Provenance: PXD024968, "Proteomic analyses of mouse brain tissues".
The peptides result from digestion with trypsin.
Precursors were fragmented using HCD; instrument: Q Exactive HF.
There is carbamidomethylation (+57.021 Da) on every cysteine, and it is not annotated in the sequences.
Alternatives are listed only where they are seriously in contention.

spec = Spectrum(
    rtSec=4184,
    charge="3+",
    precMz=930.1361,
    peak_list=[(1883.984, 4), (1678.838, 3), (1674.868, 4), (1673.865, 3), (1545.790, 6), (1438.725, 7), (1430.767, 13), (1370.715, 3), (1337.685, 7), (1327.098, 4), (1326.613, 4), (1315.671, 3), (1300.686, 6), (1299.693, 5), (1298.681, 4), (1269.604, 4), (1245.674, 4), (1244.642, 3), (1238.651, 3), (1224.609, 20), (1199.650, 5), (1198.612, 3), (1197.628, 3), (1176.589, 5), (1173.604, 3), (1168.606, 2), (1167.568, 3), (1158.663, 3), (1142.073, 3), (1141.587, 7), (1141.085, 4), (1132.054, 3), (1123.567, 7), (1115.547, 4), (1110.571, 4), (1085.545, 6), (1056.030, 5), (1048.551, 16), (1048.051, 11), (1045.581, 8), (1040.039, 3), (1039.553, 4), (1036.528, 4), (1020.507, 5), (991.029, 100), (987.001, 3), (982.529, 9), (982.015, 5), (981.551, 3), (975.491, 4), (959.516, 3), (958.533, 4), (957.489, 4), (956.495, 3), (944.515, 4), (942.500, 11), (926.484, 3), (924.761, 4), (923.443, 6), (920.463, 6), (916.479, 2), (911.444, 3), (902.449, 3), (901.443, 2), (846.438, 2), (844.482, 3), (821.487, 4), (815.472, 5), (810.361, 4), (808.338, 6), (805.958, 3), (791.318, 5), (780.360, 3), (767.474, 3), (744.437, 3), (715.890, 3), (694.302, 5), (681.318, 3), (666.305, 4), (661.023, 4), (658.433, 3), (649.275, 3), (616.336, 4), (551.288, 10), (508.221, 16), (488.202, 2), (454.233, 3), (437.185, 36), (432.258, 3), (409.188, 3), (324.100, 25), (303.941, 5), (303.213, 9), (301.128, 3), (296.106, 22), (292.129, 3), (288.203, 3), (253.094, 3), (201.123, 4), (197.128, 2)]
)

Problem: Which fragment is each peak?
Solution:
- y2 +KR, 303.213
- y3 +E, 432.258
- y5 +II, 658.433
- y6 +Y, 821.487
- y7 +H, 958.533
- y8 +S, 1045.581
- y9 +I, 1158.663
- y10 +S, 1245.674
- y13 +GGA, 1430.767
- y13(2+), 715.890
- y14 +D, 1545.790
- y15 +Q, 1673.865
- y17 +PL, 1883.984
- y17(2+), 942.500
- y18(2+) +P, 991.029
- y19(2+) +N, 1048.051
- y20(2+) +W, 1141.085
- y21(2+) +A, 1176.589
- b2 +CY, 324.100
- b3 +L, 437.185
- b4 +A, 508.221
- b5 +W, 694.302
- b6 +N, 808.338
- b9 +PPL, 1115.547
- y11-NH3, 1299.693
- y18-H2O(2+), 982.015
- y18-NH3(2+), 982.529
- y19-NH3(2+), 1039.553
- b6-NH3, 791.318
- a2, 296.106
- a3, 409.188
- a5, 666.305
- int. SI, 201.123
- int. WN, 301.128
- y19(2+) iso1, 1048.551
- y20(2+) iso1, 1141.587
- y11-NH3 iso1, 1300.686
- y15 iso1, 1674.868

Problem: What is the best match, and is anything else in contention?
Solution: CYLAWNPPLQDGGASISHYIIEKR
Probability: 99%
Could also be: nothing close
Likely also present: ATSYTITSLIENQEYK [z=2] - y5 681.318, y6 810.361, y7 923.443, y8 1036.528, y9 1123.567, y10 1224.609, y11 1337.685